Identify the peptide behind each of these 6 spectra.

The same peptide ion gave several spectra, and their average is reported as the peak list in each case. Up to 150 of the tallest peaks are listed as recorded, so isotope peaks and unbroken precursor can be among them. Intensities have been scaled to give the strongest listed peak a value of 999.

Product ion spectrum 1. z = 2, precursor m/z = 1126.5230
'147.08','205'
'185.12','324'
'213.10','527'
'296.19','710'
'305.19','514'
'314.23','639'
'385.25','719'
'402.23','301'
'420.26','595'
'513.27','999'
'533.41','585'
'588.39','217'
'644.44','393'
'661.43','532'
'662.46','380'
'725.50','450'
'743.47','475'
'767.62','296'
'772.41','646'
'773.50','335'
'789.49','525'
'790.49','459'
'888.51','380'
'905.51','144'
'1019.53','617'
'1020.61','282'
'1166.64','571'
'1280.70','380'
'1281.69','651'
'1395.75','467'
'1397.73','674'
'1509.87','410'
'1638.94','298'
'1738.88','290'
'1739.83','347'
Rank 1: DPTAQTEIDN[Deamidated]FMVQQLDGTK (0.98)
Protein: Enolase 2 (ENO2, P42895); Location: 83-102
Peak labels: 147.08 -> y1, 185.12 -> a2, 213.10 -> b2, 296.19 -> b3-H2O, 305.19 -> y3, 314.23 -> b3, 385.25 -> b4, 402.23 -> y4-H2O, 420.26 -> y4, 513.27 -> b5, 533.41 -> y5, 661.43 -> y6, 743.47 -> b7, 772.41 -> y7-NH3, 773.50 -> y7-NH3 M+1, 789.49 -> y7, 888.51 -> y8, 1019.53 -> y9, 1020.61 -> y9 M+1, 1166.64 -> y10, 1281.69 -> y11, 1509.87 -> y13, 1638.94 -> y14, 1739.83 -> y15

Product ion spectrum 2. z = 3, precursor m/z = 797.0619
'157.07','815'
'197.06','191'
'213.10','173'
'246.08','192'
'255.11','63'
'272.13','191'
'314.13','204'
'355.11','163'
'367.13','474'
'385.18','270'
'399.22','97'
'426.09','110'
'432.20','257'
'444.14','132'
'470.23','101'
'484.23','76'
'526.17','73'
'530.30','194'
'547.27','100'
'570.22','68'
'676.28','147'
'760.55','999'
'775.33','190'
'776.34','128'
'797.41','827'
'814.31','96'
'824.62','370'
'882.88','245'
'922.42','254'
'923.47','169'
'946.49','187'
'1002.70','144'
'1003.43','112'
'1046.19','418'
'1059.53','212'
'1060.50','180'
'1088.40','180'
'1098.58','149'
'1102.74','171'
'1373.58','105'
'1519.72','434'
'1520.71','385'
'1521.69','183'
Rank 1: ALLSLQ[Deamidated]DGAPDTFHFVEDWVK (0.99)
Peak labels: 157.07 -> a2, 246.08 -> y2, 314.13 -> b6 2+, 367.13 -> b4-H2O, 385.18 -> b4, 432.20 -> y3, 470.23 -> a5, 484.23 -> b10 2+, 530.30 -> y8 2+ or y4-NH3, 547.27 -> y4, 676.28 -> y5, 760.55 -> y12 2+, 775.33 -> y6, 824.62 -> y14 2+, 922.42 -> y7, 923.47 -> y7 M+1, 946.49 -> y16 2+, 1002.70 -> y17 2+, 1046.19 -> y18 2+, 1059.53 -> y8, 1060.50 -> y8 M+1, 1102.74 -> y19 2+, 1519.72 -> y12, 1520.71 -> y12 M+1

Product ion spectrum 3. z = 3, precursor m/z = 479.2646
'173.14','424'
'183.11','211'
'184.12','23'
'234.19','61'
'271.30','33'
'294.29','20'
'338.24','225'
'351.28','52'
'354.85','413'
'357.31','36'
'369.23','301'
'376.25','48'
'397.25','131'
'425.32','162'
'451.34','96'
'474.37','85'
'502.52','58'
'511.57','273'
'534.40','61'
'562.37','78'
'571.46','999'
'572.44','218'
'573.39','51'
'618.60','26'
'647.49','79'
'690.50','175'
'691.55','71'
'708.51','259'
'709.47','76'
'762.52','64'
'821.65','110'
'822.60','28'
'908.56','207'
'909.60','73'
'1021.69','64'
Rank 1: EADVISLHPVLDK (0.99)
Peak labels: 173.14 -> a2, 183.11 -> b2-H2O, 354.85 -> y6 2+, 357.31 -> y3-H2O, 397.25 -> b4-H2O, 474.37 -> y4, 502.52 -> y9-H2O 2+, 511.57 -> y9 2+, 571.46 -> y5, 572.44 -> y5 M+1, 618.60 -> y11 2+, 690.50 -> y6-H2O, 691.55 -> y6-H2O M+1, 708.51 -> y6, 709.47 -> y6 M+1, 821.65 -> y7, 822.60 -> y7 M+1, 908.56 -> y8, 909.60 -> y8 M+1, 1021.69 -> y9

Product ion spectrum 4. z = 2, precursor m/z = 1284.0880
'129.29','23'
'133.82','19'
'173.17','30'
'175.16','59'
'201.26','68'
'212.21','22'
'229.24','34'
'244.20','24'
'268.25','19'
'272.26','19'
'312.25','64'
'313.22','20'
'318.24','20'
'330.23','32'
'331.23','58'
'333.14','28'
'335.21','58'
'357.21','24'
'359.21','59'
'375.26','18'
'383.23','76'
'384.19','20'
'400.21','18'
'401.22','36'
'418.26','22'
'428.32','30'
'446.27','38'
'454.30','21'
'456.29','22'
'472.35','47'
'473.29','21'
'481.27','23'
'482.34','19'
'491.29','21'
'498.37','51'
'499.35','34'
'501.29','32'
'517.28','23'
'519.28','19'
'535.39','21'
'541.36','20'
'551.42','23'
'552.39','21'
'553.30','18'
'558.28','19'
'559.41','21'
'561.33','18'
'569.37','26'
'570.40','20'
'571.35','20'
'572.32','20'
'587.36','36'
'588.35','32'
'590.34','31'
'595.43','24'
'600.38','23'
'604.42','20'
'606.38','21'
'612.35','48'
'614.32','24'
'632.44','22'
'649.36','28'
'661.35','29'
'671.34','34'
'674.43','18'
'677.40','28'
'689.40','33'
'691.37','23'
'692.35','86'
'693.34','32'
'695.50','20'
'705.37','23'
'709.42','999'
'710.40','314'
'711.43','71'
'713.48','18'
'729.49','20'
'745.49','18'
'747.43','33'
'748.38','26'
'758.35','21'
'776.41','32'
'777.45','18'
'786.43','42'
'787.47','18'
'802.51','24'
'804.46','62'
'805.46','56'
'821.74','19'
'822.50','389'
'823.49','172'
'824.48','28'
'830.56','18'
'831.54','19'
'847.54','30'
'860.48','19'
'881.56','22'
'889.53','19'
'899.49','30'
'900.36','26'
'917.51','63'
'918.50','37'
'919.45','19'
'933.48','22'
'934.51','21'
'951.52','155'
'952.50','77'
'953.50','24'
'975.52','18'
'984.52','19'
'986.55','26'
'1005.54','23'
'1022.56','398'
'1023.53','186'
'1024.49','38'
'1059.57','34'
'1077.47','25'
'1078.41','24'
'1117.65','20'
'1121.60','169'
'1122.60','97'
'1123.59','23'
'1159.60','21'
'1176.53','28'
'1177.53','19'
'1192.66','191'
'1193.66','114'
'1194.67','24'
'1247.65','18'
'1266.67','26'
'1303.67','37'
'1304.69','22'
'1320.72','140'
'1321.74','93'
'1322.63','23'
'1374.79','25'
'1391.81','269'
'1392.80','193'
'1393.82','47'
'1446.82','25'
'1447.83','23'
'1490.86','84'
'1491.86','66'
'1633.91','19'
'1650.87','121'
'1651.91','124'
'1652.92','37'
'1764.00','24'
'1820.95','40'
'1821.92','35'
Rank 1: DITAADC[Carbamidomethyl]GLC[Carbamidomethyl]VAQAVAELPNYC[Carbamidomethyl]R (0.99)
Peak labels: 175.16 -> y1, 201.26 -> a2, 229.24 -> b2, 312.25 -> b3-H2O, 318.24 -> y2-NH3, 330.23 -> b3, 335.21 -> y2, 383.23 -> b4-H2O, 384.19 -> b4-H2O M+1, 401.22 -> b4, 454.30 -> b5-H2O, 472.35 -> b5, 481.27 -> y3-NH3, 498.37 -> y3, 559.41 -> a6, 569.37 -> b6-H2O, 587.36 -> b6, 612.35 -> y4, 691.37 -> y5-H2O, 692.35 -> y5-NH3, 693.34 -> y5-NH3 M+1, 709.42 -> y5, 710.40 -> y5 M+1, 747.43 -> b7, 776.41 -> a8, 786.43 -> b8-H2O, 787.47 -> b8-H2O M+1, 822.50 -> y6, 823.49 -> y6 M+1, 899.49 -> b9-H2O, 917.51 -> b9, 918.50 -> b9 M+1, 933.48 -> y7-H2O, 951.52 -> y7, 952.50 -> y7 M+1, 1005.54 -> y8-NH3, 1022.56 -> y8, 1023.53 -> y8 M+1, 1059.57 -> b10-H2O, 1077.47 -> b10, 1121.60 -> y9, 1122.60 -> y9 M+1, 1176.53 -> b11, 1177.53 -> b11 M+1, 1192.66 -> y10, 1193.66 -> y10 M+1, 1247.65 -> b12, 1303.67 -> y11-NH3, 1304.69 -> y11-NH3 M+1, 1320.72 -> y11, 1321.74 -> y11 M+1, 1374.79 -> y12-NH3, 1391.81 -> y12, 1392.80 -> y12 M+1, 1446.82 -> b14, 1447.83 -> b14 M+1, 1490.86 -> y13, 1491.86 -> y13 M+1, 1650.87 -> y14, 1651.91 -> y14 M+1, 1764.00 -> y15, 1820.95 -> y16, 1821.92 -> y16 M+1

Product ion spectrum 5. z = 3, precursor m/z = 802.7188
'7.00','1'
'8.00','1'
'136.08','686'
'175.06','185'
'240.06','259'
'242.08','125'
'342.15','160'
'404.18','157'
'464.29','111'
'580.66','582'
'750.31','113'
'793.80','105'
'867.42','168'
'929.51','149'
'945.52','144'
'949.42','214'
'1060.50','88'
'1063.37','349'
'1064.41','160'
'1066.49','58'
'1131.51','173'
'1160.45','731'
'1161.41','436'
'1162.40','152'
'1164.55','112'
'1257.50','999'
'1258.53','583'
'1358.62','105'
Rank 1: EQLGAVSTVYTPPDSGDDGITAGR (0.90)
Peak labels: 136.08 -> Y immonium, 175.06 -> y1, 240.06 -> b2-H2O, 404.18 -> y4, 580.66 -> y12 2+, 867.42 -> b9-H2O, 945.52 -> b19 2+ or y19-H2O 2+, 1063.37 -> y11, 1064.41 -> y11 M+1, 1131.51 -> b11-H2O, 1160.45 -> y12, 1161.41 -> y12 M+1, 1257.50 -> y13, 1258.53 -> y13 M+1, 1358.62 -> y14

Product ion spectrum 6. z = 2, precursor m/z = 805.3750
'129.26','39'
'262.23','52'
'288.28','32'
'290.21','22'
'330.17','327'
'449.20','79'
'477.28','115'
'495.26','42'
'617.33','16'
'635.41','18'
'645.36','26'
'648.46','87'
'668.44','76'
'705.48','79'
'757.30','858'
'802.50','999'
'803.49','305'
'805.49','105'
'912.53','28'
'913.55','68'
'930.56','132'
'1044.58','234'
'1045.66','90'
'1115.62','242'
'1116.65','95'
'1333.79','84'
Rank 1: EM[Oxidation]AFANQPGPAFASR (0.99)
Peak labels: 262.23 -> y2, 330.17 -> b3-H2O, 477.28 -> b4-H2O, 495.26 -> b4, 648.46 -> y6, 705.48 -> y7, 802.50 -> y8, 803.49 -> y8 M+1, 912.53 -> y9-H2O, 913.55 -> y9-NH3, 930.56 -> y9, 1044.58 -> y10, 1045.66 -> y10 M+1, 1115.62 -> y11, 1116.65 -> y11 M+1, 1333.79 -> y13

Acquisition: Sample source (organism): Zea mays. Fragmentation method: HCD. Low-resolution MS/MS; allow 0.5 m/z on fragment masses.